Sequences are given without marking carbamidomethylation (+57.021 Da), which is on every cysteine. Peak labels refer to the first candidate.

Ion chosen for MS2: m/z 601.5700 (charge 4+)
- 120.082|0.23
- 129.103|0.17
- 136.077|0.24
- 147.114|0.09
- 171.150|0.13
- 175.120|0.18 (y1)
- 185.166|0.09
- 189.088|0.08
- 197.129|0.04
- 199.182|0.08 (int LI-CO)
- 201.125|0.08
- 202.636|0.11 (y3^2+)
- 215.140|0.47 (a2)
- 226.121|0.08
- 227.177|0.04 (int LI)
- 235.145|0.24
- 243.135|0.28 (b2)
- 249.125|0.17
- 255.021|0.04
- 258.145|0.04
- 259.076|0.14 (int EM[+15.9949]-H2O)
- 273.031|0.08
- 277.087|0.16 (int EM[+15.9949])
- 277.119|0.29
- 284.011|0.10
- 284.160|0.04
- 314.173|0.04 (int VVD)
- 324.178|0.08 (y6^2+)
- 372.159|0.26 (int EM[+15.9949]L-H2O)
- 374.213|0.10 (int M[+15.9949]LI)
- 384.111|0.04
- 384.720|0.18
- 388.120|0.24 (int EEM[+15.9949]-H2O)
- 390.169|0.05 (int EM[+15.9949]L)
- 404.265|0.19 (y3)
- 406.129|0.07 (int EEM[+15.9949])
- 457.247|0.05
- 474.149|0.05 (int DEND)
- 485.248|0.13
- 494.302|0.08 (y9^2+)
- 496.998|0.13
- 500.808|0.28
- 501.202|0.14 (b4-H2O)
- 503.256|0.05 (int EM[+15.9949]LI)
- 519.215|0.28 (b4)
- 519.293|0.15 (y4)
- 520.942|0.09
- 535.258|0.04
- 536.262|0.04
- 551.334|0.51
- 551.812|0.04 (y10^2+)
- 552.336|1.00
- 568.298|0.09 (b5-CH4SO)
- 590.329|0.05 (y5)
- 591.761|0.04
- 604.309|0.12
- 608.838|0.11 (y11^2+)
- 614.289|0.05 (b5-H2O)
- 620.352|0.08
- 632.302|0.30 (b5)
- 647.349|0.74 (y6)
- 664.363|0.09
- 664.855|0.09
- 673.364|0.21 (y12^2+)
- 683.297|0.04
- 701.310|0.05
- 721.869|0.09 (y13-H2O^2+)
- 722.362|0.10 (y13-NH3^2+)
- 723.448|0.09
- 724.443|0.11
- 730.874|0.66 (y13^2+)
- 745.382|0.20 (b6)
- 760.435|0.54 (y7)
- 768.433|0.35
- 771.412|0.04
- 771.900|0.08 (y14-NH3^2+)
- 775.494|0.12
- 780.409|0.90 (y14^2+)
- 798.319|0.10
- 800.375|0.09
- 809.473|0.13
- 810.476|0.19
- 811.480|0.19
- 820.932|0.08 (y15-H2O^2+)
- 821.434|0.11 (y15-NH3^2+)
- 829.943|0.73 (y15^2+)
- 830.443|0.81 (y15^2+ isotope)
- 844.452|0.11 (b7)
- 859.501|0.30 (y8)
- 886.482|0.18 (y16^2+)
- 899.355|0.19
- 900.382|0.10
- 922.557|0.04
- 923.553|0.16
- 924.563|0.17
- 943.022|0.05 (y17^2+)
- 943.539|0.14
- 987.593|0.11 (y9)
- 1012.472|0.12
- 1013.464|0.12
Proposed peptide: LEEM[+15.9949]LIVVDENDKVIGADTKR, 0.99
Formula: C102H175N27O37S
Precursor error: +6.1 ppm
Share of listed intensity explained: 56%
Source protein: Isopentenyl-diphosphate delta-isomerase 2 (IDI2, Q9BXS1)
Location: 17-37
Protein's organism: Homo sapiens
Measured neutral mass: 2402.251 Da
Order not fixed by the main ion series: L1-E2, E3-M4, T19-K20

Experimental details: The material is from Homo sapiens. Digestion: trypsin. Fragmented by HCD.